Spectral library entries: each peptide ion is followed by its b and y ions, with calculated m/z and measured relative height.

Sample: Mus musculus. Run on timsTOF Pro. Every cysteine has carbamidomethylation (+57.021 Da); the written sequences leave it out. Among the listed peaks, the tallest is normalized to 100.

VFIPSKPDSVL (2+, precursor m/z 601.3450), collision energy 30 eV
360.228 14 b3
530.282 56 y5
658.377 7 y6
745.409 39 y7
842.462 100 y8
955.546 37 y9
971.520 7 b9
1070.588 39 b10

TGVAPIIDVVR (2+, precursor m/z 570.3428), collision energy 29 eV
329.182 54 b4
488.283 63 y4
539.319 29 b6
601.367 82 y5
652.403 32 b7
714.451 52 y6
811.504 100 y7
882.541 52 y8
981.609 14 y9

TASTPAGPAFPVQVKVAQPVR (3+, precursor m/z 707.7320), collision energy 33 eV
361.172 52 b4
499.299 32 y4
512.817 42 y9++
529.262 35 b6
570.336 46 y5
586.283 31 b7
610.877 38 y11++
669.404 26 y6
684.412 53 y12++
768.456 83 y14++
796.967 32 y15++
797.499 46 y7
832.486 38 y16++
881.012 100 y17++
896.568 36 y8
901.441 32 b10
931.536 35 y18++
975.052 25 y19++
1010.571 6 y20++
1097.563 26 b12